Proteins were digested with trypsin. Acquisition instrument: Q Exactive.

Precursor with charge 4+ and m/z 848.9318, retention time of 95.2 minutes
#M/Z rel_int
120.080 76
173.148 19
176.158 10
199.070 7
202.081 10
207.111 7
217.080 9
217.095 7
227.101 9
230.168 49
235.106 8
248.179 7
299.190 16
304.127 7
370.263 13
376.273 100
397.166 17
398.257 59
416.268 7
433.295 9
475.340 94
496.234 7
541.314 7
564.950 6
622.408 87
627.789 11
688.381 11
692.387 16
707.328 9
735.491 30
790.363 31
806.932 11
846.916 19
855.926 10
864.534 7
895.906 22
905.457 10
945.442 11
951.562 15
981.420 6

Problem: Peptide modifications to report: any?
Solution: Yes, this peptide has a TMT 6/10/11-plex tag on the N-terminus, phosphorylation on S1, phosphorylation on T5 and a TMT 6/10/11-plex tag on K25.

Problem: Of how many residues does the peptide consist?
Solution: 25 residues long.

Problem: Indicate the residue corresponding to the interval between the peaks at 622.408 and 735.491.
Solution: Between the peaks lies a gap of 113.083, matching leucine or isoleucine (L/I), for which the residue mass is 113.084.

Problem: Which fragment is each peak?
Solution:
376.273: y1
475.340: y2
622.408: y3
735.491: y4
864.534: y5
951.562: y6
397.166: b1
496.234: b2
707.328: b4
627.789: b8^2+
398.257: b2-H3PO4
790.363: b5-H3PO4
855.926: b13-H3PO4^2+
895.906: b13-H2O^2+
905.457: b14-H3PO4^2+
945.442: b14-H2O^2+
199.070: internal-SE-H2O
202.081: internal-NS
207.111: internal-SF-CO
217.080: internal-SE
217.095: internal-SF-H2O
235.106: internal-SF
120.080: Imm-F
230.168: whole tag

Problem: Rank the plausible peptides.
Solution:
#1 (+229.16)-S(+79.97)VPNT(+79.97)PLRPNQQSVVNSSFSELFVK(+229.16) (prob. 98%)

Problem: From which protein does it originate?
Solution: Thyroid receptor-interacting protein 11 (TRIP11, Q15643), residues 1842 to 1866.

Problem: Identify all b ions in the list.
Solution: b1, b2, b4 and b8.

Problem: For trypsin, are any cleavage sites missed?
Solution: No missed cleavages.

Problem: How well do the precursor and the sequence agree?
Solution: m/z (calc) = 848.9319; error = -0.1 ppm.